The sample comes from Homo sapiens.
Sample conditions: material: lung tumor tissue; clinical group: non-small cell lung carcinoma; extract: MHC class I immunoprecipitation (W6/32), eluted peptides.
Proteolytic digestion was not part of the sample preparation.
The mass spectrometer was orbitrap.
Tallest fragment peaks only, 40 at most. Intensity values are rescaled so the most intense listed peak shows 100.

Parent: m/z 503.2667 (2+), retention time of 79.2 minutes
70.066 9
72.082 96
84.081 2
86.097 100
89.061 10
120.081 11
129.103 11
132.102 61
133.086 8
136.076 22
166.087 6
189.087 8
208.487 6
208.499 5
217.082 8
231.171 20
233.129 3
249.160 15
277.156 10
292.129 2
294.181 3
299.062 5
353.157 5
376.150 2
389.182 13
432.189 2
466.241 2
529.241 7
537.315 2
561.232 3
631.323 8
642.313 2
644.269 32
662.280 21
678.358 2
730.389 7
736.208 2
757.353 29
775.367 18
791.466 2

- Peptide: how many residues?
  The peptide has 9 residues.

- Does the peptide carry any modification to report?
  No, none to report.

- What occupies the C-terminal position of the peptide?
  Leucine or isoleucine [L/I].

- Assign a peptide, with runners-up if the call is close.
  DPYQGTIVL
ID confidence: high
Could also be: none in contention

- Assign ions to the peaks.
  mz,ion
132.102,y1 +L
231.171,y2 +V
376.150,b3 +DPY
561.232,b5 +QG
662.280,b6 +T
775.367,b7 +I
644.269,b6-H2O
757.353,b7-H2O
292.129,int YQ
389.182,int PYQ
70.066,imm P
72.082,imm V
86.097,imm L/I
136.076,imm Y